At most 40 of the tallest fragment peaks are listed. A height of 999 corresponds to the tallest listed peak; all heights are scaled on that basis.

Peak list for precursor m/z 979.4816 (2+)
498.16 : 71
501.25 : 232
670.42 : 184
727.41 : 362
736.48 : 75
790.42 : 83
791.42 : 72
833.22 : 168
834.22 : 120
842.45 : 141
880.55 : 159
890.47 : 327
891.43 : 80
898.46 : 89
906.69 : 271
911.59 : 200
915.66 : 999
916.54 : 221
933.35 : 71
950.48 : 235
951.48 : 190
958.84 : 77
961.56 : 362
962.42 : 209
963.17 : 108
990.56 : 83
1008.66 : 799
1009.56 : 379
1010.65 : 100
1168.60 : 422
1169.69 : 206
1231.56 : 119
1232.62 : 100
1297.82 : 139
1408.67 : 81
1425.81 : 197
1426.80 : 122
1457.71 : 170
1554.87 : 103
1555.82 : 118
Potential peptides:
1) KFQEQEC[Carbamidomethyl]PPSPEPTRK (99%)
Formula: C84H132N24O28S | Calculated monoisotopic mass: 1956.9364 Da | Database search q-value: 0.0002 | Source protein: RAS related 2 (RRAS2, A0A8C0T5I9) | Observed mass: 1956.949 Da
Peaks accounted for:
498.16 : 71 ?
501.25 : 232 y4
670.42 : 184 ?
727.41 : 362 y6
736.48 : 75 ?
790.42 : 83 b6
791.42 : 72 ?
833.22 : 168 ?
834.22 : 120 ?
842.45 : 141 ?
880.55 : 159 ?
890.47 : 327 ?
891.43 : 80 ?
898.46 : 89 ?
906.69 : 271 b15²⁺ or y15-H2O²⁺
911.59 : 200 y8
915.66 : 999 y15²⁺
916.54 : 221 ?
933.35 : 71 b7-NH3
950.48 : 235 b7
951.48 : 190 ?
958.84 : 77 ?
961.56 : 362 ?
962.42 : 209 ?
963.17 : 108 ?
990.56 : 83 y9-H2O
1008.66 : 799 y9
1009.56 : 379 y9 isotope
1010.65 : 100 ?
1168.60 : 422 y10
1169.69 : 206 y10 isotope
1231.56 : 119 b10
1232.62 : 100 b10 isotope
1297.82 : 139 y11
1408.67 : 81 y12-NH3
1425.81 : 197 y12
1426.80 : 122 y12 isotope
1457.71 : 170 b12
1554.87 : 103 y13
1555.82 : 118 y13 isotope

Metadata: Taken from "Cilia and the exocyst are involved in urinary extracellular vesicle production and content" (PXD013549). Sample organism: Canis lupus familiaris. The sample: strain: MDCK; material: extracellular vesicles from conditioned medium; medium: MEM with 5% exosome-depleted FBS; extract: ultracentrifugation pellet, tryptic digest. The proteins underwent trypsin digestion. What were the spectra measured on? LTQ Orbitrap Elite. Fragment tolerance: 0.5 m/z.